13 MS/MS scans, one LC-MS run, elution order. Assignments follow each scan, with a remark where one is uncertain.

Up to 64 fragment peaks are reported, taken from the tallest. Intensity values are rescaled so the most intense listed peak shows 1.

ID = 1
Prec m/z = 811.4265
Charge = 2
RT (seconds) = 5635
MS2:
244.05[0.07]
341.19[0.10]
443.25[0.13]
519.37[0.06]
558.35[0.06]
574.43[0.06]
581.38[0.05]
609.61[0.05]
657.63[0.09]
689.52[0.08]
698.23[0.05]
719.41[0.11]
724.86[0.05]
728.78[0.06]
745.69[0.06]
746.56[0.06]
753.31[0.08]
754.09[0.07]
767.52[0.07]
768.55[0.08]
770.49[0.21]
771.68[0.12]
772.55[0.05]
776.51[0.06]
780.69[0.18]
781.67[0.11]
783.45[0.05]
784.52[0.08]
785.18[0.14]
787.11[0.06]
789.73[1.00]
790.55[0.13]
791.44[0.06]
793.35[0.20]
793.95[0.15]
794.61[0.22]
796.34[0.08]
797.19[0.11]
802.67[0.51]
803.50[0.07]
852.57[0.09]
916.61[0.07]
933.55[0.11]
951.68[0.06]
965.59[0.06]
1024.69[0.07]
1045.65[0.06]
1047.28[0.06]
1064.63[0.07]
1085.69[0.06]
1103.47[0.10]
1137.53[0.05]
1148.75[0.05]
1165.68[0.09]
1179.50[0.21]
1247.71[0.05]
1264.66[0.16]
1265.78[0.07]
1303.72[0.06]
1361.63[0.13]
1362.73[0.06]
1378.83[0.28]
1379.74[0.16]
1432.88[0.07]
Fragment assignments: y3-NH3 341.19 | b4 443.25 | y5 558.35 | y6 689.52 | b7 770.49 | b7 isotope 771.68 | prec-H2O++ 802.67 | y7 852.57 | b8-NH3 916.61 | b8 933.55 | y8 965.59 | b9 1064.63 | b10-NH3 1148.75 | b10 1165.68 | b11-NH3 1247.71 | b11 1264.66 | b11 isotope 1265.78 | b12-NH3 1361.63 | b12-NH3 isotope 1362.73 | b12 1378.83 | b12 isotope 1379.74
Call: [Carbamyl]-GRADTLIYMTVNPK - fair, 75% / other - speculative, 25%
Observed mass: 1620.838 Da

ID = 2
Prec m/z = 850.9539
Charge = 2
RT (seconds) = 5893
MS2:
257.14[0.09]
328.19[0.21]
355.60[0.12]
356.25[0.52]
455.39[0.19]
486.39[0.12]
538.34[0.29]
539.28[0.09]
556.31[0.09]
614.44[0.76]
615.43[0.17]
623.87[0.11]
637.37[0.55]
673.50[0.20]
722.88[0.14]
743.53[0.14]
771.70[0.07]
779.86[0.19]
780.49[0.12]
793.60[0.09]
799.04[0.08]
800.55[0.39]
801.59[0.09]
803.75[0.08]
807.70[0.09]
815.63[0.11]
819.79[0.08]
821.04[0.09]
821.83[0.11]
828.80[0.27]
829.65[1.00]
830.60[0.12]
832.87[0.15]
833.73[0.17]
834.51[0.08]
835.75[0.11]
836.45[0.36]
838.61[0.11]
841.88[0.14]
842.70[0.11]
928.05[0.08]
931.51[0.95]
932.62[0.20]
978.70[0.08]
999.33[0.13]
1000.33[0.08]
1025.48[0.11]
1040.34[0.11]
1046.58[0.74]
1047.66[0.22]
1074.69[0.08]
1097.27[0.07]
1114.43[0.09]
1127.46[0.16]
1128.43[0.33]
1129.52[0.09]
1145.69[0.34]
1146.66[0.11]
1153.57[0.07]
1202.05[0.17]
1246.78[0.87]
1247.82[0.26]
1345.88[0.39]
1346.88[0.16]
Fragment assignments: b2 257.14 | a3 328.19 | b3 356.25 | b4 455.39 | b5-H2O 538.34 | b5 556.31 | y5 614.44 | y5 isotope 615.43 | y11++ 623.87 | b6-H2O 637.37 | y12++ 673.50 | y13++ 722.88 | y6 743.53 | y7 800.55 | y7 isotope 801.59 | prec-H2O++ 841.88 | y8 931.51 | y8 isotope 932.62 | y9 1046.58 | y9 isotope 1047.66 | y10 1145.69 | y10 isotope 1146.66 | y11 1246.78 | y11 isotope 1247.82 | y12 1345.88 | y12 isotope 1346.88
Call: [Carbamyl]-VNVVTVDMGEPRLTK - good, 85% / other - speculative, 15%
Monoisotopic mass: 1699.8927 Da
Source protein: Diaminopimelate epimerase (dapF, O32114)
Residues: 118-132
Observed mass: 1699.893 Da

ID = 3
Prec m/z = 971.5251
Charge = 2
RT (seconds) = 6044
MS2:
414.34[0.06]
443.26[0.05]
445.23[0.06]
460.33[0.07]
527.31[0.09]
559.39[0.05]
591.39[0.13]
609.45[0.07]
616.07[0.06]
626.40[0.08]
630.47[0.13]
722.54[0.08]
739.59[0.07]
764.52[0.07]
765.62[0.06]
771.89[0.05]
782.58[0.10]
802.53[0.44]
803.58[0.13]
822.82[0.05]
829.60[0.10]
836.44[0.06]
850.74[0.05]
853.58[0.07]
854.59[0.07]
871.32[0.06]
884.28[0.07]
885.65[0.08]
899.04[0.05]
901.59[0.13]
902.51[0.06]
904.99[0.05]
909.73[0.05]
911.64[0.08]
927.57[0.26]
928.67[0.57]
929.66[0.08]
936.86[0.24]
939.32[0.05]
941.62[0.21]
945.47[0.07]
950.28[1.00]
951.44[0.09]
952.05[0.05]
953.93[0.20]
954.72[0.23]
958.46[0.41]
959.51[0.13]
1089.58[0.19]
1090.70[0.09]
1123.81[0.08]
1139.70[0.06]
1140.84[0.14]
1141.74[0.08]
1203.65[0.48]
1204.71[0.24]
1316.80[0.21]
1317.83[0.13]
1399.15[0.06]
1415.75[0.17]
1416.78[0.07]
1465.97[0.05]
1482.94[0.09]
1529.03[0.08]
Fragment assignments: b3 414.34 | y4-NH3 443.26 | y4 460.33 | b4 527.31 | y5 559.39 | b5-NH3 609.45 | b5 626.40 | y6 630.47 | b6-NH3 722.54 | b6 739.59 | y8 802.53 | y8 isotope 803.58 | y16++ 850.74 | b7 853.58 | y9 901.59 | y9 isotope 902.51 | y10-NH3 941.62 | y10 958.46 | y10 isotope 959.51 | y11 1089.58 | y11 isotope 1090.70 | b10-NH3 1123.81 | b10 1140.84 | b10 isotope 1141.74 | y12 1203.65 | y12 isotope 1204.71 | y13 1316.80 | y13 isotope 1317.83 | y14 1415.75 | y14 isotope 1416.78 | b14-NH3 1465.97 | b14 1482.94 | y15 1529.03
Call: IEK[Carbamyl]IVINMGVGDAVQNAK - fair, 75% / [Carbamyl]-IEKIVINMGVGDAVQNAK - speculative, 10%
Source protein: Large ribosomal subunit protein uL5 (rplE, P12877)
Residues: 31-48
Observed mass: 1941.036 Da

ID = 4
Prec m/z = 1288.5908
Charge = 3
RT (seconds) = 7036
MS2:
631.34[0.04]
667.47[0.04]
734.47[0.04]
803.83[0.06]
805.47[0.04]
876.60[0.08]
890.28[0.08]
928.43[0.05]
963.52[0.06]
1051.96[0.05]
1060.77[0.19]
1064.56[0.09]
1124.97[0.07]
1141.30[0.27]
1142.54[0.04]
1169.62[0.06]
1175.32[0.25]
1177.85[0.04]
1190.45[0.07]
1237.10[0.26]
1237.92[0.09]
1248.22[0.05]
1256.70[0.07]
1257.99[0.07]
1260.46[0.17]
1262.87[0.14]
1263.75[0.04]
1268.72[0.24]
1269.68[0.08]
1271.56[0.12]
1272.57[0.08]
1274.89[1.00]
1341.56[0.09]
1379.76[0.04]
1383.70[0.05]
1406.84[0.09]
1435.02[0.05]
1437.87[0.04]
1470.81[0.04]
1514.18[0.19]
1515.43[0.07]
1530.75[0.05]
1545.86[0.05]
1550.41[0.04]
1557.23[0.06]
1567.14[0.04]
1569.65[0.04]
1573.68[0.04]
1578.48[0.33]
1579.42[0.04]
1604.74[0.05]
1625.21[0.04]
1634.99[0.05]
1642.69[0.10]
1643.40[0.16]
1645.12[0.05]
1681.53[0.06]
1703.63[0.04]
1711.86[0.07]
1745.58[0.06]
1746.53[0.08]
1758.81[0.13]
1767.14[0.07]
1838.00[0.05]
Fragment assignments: nothing assigned
Call: unidentified
Observed mass: 3862.751 Da

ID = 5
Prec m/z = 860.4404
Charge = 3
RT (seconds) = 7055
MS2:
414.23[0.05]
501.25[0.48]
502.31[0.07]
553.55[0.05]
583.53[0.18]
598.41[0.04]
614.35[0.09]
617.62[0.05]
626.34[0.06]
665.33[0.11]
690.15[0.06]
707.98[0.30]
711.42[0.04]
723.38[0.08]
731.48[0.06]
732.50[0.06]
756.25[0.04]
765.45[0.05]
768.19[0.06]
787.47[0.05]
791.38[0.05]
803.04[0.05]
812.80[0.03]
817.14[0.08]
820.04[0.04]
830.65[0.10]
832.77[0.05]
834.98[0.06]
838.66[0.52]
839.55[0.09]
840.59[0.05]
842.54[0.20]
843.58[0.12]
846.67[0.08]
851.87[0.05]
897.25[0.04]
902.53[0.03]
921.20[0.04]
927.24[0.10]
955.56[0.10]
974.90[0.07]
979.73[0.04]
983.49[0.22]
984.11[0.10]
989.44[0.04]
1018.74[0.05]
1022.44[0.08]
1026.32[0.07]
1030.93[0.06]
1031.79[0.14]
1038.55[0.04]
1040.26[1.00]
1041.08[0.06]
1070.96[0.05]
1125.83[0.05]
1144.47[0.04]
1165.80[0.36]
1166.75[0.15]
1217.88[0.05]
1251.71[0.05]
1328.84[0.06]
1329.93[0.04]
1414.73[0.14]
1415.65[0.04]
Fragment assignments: y4 501.25 | y4 isotope 502.31 | y10++ 583.53 | y5 614.35 | b12++ 626.34 | y11++ 665.33 | b13++ 707.98 | b7 723.38 | y7 842.54 | y7 isotope 843.58 | b17++ 927.24 | y8 955.56 | b18++ 983.49 | b10 1022.44 | b19++ 1040.26 | y10 1165.80 | y10 isotope 1166.75 | b12 1251.71 | y11 1328.84 | y11 isotope 1329.93 | b13 1414.73 | b13 isotope 1415.65
Call: [Carbamidomethyl]-GAHSAEIDPSTQYPIIDLLPEQK - fair, 65% / GAH[Carbamidomethyl]SAEIDPSTQYPIIDLLPEQK - speculative, 5% / other - speculative, 30%
Observed mass: 2578.299 Da

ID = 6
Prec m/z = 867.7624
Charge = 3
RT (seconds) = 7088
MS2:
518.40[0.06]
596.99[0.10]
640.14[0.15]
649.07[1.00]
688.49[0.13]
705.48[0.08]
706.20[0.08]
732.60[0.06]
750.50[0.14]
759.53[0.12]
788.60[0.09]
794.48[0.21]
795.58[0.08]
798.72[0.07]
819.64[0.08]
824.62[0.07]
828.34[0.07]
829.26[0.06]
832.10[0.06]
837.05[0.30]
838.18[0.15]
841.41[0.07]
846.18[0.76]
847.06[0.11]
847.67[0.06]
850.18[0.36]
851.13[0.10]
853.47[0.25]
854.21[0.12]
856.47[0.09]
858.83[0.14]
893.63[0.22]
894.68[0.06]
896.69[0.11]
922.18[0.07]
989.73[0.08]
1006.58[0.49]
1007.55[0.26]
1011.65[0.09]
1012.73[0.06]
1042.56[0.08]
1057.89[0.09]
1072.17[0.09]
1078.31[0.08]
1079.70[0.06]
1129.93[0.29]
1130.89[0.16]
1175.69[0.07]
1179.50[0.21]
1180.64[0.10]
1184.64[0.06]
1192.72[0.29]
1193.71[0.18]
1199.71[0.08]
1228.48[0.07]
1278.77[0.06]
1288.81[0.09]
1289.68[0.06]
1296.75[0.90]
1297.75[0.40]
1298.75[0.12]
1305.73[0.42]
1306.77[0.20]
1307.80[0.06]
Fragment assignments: y5 518.40 | b9++ 596.99 | y13++ 649.07 | y7 688.49 | y14++ 705.48 | y8 759.53 | b6 794.48 | b6 isotope 795.58 | y15++ 798.72 | y16-H2O++ 846.18 | b14++ 853.47 | b7 893.63 | b7 isotope 894.68 | y9 896.69 | b15++ 922.18 | b8 1006.58 | b8 isotope 1007.55 | y10 1011.65 | y10 isotope 1012.73 | b18++ 1042.56 | y20++ 1072.17 | b19++ 1078.31 | b9-NH3 1175.69 | b9 or b21++ 1192.72 | y12 1199.71 | y13-H2O 1278.77 | y13 1296.75 | y13 isotope 1297.75 | b10 1305.73 | b10 isotope 1306.77
Call: [Carbamyl]-RMQGYDVLWLPGMDHAGIATQAK - fair, 65% / other - speculative, 35%
Observed mass: 2600.265 Da

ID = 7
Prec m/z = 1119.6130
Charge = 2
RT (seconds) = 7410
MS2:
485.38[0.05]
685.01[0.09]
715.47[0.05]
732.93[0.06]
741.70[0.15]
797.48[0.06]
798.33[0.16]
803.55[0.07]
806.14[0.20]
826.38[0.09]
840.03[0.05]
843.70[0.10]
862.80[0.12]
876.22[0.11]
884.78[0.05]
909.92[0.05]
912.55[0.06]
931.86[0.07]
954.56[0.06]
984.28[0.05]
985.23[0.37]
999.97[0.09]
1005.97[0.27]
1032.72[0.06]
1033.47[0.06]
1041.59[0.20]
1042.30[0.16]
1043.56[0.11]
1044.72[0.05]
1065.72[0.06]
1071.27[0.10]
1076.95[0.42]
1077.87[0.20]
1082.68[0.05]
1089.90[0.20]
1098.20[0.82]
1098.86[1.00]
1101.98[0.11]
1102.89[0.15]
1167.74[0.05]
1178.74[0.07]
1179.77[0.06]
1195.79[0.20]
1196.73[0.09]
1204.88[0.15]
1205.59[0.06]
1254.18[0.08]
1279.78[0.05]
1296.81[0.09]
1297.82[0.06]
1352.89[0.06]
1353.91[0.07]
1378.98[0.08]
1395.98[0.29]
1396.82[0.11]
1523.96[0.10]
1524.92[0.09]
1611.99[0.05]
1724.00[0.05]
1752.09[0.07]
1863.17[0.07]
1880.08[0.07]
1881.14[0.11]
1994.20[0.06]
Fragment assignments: y6 715.47 | a8 797.48 | y7 843.70 | b16++ 876.22 | b9 954.56 | y18++ 985.23 | y19-H2O++ 1032.72 | y19++ 1041.59 | y9 1043.56 | y9 isotope 1044.72 | b10-NH3 1065.72 | b10 1082.68 | a11 1167.74 | b11-NH3 1178.74 | b11-NH3 isotope 1179.77 | b11 1195.79 | b11 isotope 1196.73 | b12-NH3 1279.78 | b12 1296.81 | b12 isotope 1297.82 | b13-NH3 1378.98 | b13 or y12-H2O 1395.98 | b14 1523.96 | b14 isotope 1524.92 | b17-NH3 1863.17 | b17 1880.08
Call: [Carbamyl]-LLPGRMGGEQITVQNLEIVK - fair, 80% / other - speculative, 20%
Observed mass: 2237.211 Da

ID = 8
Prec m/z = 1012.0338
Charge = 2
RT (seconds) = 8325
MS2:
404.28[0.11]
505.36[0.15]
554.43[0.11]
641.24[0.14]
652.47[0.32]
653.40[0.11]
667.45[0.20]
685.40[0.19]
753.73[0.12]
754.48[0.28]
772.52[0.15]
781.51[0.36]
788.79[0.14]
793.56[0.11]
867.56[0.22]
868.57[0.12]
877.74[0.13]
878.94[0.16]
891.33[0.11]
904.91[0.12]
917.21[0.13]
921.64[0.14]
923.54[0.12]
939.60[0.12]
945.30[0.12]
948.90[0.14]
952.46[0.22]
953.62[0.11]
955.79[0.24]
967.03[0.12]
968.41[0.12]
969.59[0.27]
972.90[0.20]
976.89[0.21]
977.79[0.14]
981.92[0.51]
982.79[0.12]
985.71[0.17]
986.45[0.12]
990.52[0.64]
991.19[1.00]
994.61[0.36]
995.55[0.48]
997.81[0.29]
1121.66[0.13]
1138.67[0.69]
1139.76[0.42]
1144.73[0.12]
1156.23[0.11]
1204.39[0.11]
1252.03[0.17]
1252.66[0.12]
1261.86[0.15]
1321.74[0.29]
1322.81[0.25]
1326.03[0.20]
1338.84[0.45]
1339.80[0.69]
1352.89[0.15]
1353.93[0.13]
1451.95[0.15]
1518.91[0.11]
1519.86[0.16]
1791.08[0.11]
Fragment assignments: y4 404.28 | y5 505.36 | b5-H2O 554.43 | y6 652.47 | y6 isotope 653.40 | b6-H2O 667.45 | b6 685.40 | b7-H2O 754.48 | b7 772.52 | y7 781.51 | b8-H2O 867.56 | b8-H2O isotope 868.57 | y8 952.46 | y8 isotope 953.62 | y10-NH3 1121.66 | y10 1138.67 | y10 isotope 1139.76 | y12-NH3 1321.74 | y12-NH3 isotope 1322.81 | y12 1338.84 | y13 1451.95 | b13 1518.91
Call: TVEELISLDAK[Carbamyl]EFTLGSK - good, 90%
Monoisotopic mass: 2022.0521 Da
Source protein: Manganese-dependent inorganic pyrophosphatase (ppaC, P37487)
Residues: 195-212
Observed mass: 2022.053 Da

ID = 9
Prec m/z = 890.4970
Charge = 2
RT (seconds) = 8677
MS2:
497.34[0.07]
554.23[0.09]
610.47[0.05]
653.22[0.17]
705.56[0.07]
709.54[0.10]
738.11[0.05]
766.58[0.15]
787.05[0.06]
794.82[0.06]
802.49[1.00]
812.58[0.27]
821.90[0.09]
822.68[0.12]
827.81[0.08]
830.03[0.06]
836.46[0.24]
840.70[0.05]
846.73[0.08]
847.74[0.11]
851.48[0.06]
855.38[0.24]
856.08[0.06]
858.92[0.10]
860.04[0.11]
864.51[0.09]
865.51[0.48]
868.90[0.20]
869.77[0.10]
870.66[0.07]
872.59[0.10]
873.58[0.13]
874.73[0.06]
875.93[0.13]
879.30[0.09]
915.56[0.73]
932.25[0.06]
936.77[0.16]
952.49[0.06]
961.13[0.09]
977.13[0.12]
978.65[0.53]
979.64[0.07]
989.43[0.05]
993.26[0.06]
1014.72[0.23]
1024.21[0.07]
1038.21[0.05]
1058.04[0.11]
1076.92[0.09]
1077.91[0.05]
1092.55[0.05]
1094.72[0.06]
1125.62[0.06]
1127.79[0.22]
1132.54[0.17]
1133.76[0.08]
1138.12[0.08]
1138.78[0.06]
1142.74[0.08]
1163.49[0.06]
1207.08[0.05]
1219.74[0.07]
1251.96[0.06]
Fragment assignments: b6 554.23 | y7 705.56 | b8 766.58 | y8 802.49 | y17++ 812.58 | b9 865.51 | y9 915.56 | b10 978.65 | b10 isotope 979.64 | y10 1014.72 | y11 1127.79
Call: [Carbamyl]-IGGPADVLVIPSSVDAVK - tentative, 40% / other - tentative, 60%
Observed mass: 1778.979 Da

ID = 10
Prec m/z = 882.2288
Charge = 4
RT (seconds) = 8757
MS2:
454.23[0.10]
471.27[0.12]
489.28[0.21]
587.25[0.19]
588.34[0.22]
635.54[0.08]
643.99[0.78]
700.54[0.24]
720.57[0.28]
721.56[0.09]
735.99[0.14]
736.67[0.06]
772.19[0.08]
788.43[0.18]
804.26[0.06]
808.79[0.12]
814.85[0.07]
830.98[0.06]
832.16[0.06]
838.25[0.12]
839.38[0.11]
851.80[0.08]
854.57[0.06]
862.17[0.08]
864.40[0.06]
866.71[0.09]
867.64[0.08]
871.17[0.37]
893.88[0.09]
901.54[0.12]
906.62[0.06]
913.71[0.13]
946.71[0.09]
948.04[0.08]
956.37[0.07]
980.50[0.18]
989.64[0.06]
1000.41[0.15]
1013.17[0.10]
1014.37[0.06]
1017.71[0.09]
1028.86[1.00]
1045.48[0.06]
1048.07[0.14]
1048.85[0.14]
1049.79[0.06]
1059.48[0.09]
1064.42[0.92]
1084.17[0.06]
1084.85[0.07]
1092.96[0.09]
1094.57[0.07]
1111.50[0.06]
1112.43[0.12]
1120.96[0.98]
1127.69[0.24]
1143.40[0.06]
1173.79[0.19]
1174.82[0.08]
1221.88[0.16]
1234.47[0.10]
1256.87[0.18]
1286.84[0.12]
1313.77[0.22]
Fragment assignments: y6 588.34 | b10++ 643.99 | b11++ 700.54 | b5 720.57 | b5 isotope 721.56 | b12++ 735.99 | y15++ 772.19 | y8 788.43 | b15++ 871.17 | y18++ 893.88 | y9 901.54 | b16++ 906.62 | b25+++ 913.71 | b7 946.71 | b27+++ 980.50 | y20++ 1000.41 | y21++ 1028.86 | b8 1059.48 | y22++ 1064.42 | b20++ 1092.96 | y23++ 1120.96 | b32+++ 1127.69 | b21++ 1143.40 | b9 1173.79 | b9 isotope 1174.82 | y25++ 1234.47 | b23++ 1256.87 | b10 1286.84
Call: [Carbamidomethyl]-IRETYPELNIIAGNVATAEATRALIEAGADVVK - tentative, 50% / IRE[Carbamidomethyl]TYPELNIIAGNVATAEATRALIEAGADVVK - speculative, 5% / other - tentative, 45%
Observed mass: 3524.886 Da

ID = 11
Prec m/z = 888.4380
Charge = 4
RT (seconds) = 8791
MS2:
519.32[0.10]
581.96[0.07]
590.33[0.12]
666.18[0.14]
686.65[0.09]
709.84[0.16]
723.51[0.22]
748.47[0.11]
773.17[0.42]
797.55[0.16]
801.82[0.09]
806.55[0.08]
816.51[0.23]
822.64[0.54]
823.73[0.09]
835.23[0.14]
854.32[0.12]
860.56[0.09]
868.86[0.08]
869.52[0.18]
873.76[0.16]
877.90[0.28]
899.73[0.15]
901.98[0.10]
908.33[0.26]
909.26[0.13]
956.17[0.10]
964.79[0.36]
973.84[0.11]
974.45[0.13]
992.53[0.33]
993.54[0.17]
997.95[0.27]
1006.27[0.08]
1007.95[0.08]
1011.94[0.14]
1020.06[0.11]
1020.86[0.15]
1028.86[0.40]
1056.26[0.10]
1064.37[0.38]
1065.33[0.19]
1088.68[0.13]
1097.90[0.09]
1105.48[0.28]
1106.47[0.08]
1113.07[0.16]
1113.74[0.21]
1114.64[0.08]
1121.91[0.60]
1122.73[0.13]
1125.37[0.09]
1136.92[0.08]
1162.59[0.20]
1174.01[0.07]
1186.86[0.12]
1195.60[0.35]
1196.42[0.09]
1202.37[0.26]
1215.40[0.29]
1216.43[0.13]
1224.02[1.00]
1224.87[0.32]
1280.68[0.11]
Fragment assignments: b5 519.32 | b12++ 581.96 | b6 590.33 | y13++ 723.51 | y20+++ or b15++ 748.47 | y14++ 773.17 | b8 806.55 | y15++ 822.64 | b17++ 868.86 | y16++ 908.33 | y17++ 964.79 | b10-H2O 974.45 | b10 992.53 | b10 isotope 993.54 | y18++ 1028.86 | y19++ 1064.37 | b11 1105.48 | b11 isotope 1106.47 | y20++ 1121.91 | b12 1162.59 | y21++ 1195.60 | y22++ 1224.02
Call: FADNAADTADIGFDAQLK[Carbamyl]VVDEAINQVSSQRAK - tentative, 40% / other - tentative, 60%
Observed mass: 3549.723 Da

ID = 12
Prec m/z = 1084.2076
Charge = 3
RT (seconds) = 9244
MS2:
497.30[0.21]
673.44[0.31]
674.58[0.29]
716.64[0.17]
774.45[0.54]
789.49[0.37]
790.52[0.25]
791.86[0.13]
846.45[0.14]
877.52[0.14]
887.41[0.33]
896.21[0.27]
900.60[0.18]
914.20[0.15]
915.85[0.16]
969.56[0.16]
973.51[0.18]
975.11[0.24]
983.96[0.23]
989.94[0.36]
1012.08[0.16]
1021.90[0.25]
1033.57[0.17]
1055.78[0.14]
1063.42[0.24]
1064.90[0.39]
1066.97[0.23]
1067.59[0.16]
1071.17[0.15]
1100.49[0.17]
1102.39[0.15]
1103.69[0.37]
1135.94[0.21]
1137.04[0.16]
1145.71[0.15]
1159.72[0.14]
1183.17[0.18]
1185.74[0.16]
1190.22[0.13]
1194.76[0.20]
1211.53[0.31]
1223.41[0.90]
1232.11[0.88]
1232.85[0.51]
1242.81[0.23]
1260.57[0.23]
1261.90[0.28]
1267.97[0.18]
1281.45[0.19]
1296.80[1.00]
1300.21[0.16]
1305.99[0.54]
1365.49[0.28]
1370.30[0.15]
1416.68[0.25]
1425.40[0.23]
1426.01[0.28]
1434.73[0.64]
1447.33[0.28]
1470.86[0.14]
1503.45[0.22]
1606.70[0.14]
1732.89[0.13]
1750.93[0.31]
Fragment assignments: y7 673.44 | y8 774.45 | b6 789.49 | b7 846.45 | y9 887.41 | y12 1102.39 | b21++ 1103.69 | y24++ 1145.71 | y13-H2O 1185.74 | y26++ 1232.11 | y14 1260.57 | b15-NH3 1732.89
Call: [Carbamyl]-EIVEQFGDDQLDAFVAGIGTGGTITGAGEVLK - tentative, 40% / other - tentative, 60%
Observed mass: 3249.601 Da

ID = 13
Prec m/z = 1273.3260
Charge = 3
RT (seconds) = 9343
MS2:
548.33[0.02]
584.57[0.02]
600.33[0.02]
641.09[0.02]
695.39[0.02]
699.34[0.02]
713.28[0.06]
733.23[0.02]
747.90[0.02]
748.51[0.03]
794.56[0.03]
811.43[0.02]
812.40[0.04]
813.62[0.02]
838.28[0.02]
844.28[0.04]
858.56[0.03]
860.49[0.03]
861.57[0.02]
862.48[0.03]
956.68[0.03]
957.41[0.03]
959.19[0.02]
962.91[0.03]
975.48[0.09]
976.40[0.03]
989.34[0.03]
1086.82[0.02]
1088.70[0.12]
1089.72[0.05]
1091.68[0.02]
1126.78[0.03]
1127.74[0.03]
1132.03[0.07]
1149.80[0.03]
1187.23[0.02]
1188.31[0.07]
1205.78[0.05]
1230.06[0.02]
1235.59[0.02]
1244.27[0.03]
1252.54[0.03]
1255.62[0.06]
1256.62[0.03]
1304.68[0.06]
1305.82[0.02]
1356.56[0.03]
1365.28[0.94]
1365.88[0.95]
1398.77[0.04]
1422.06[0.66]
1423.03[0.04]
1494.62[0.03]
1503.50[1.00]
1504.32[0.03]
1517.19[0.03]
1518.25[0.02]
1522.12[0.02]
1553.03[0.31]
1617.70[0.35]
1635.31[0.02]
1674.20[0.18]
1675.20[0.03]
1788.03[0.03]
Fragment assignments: y6 548.33 | b6-H2O 695.39 | b6 713.28 | y8 748.51 | b7 812.40 | b8-H2O 957.41 | y18++ 959.19 | b8 975.48 | b8 isotope 976.40 | y11 1091.68 | y22++ 1188.31 | y12 1205.78 | y13 1304.68 | y13 isotope 1305.82 | y25++ 1365.28 | y26++ 1422.06 | y27++ 1503.50 | y28++ 1553.03 | y29++ 1617.70 | b28++ 1635.31 | y30++ 1674.20
Call: ELDILEVYLPEQLSEEELRTIVNETIAEVGASSK selected as M+1 - good, 95%
Monoisotopic mass: 3815.9568 Da
Source protein: Uncharacterized protein YqeY (yqeY, P54464)
Residues: 83-116
Observed mass: 3816.956 Da (M+1 peak)

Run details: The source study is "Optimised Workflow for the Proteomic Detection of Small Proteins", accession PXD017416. The sample under study is from Bacillus subtilis subsp. subtilis str. 168. Protease for the digest: trypsin. Acquired with CID fragmentation. Fragment m/z values are accurate only to about 0.5.